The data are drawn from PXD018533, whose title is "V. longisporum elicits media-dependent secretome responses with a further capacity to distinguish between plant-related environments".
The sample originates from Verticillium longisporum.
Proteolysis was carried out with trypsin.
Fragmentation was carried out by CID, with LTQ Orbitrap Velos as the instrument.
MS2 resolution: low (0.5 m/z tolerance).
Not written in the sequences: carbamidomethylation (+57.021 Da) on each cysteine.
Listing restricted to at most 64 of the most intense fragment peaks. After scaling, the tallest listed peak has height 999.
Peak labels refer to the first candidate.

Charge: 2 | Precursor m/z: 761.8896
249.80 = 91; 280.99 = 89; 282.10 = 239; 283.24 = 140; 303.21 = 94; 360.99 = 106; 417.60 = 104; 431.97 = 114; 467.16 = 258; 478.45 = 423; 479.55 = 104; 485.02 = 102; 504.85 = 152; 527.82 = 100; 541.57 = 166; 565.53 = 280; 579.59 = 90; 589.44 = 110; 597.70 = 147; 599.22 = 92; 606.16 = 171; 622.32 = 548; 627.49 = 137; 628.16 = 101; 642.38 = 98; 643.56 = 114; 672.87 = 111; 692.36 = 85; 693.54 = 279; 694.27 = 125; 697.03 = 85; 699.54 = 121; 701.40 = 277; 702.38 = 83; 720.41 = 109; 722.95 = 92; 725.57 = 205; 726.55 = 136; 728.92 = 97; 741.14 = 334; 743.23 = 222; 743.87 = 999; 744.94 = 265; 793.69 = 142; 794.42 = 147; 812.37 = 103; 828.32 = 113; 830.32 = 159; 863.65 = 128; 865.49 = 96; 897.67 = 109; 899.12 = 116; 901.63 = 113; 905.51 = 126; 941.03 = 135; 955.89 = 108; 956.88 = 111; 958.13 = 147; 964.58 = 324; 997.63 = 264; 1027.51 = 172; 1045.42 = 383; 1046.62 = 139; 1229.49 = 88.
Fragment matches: 478.45 y(4) | 565.53 y(5) | 622.32 y(6) | 693.54 y(7) | 863.65 y(9) | 964.58 y(10) | 830.32 b(9) | 901.63 b(10) | 1045.42 b(12) | 642.38 b(7)-H2O | 812.37 b(9)-H2O | 1027.51 b(12)-H2O | 479.55 y(4) M+1
Proposed sequence: AAETSVTVAAGSTTTR
Confidence: 90%
Other candidates: n/a
PTMs: none | Elemental formula: C61H107N19O26 | Theoretical neutral mass: 1521.7635 Da | Error: +0.8 ppm | Explained intensity: 28% | Backbone bonds with an ion: 6 of 15 | Residues whose order the peaks leave open: A1-V6, V8-A9, T13-R16